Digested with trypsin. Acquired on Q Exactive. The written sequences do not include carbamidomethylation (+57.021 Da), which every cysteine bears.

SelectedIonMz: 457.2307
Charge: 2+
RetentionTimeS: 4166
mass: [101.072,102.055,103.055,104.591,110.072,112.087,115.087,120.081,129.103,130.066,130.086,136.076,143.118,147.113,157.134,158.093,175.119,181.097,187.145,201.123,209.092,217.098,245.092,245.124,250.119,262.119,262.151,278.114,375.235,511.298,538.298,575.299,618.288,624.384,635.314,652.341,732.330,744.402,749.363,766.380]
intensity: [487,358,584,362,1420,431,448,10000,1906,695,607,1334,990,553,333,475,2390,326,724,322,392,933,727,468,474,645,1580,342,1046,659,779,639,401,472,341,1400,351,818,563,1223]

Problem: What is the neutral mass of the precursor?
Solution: The expression (m/z − 1.00728) × 2 evaluates to 912.447 Da.

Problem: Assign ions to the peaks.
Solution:
- immonium R-NH3, 112.087
- immonium F, 120.081
- immonium Y, 136.076
- y1-NH3, 158.093
- y1, 175.119
- internal-IS, 201.123
- b2-NH3, 245.092
- y2-NH3, 245.124
- internal-NY-CO, 250.119
- b2, 262.119
- y2, 262.151
- internal-NY, 278.114
- y3, 375.235
- y4, 538.298
- y5-NH3, 635.314
- y5, 652.341
- y6-NH3, 749.363
- y6, 766.380

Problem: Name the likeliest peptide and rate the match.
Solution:
1. FNNYISR, probability 0.99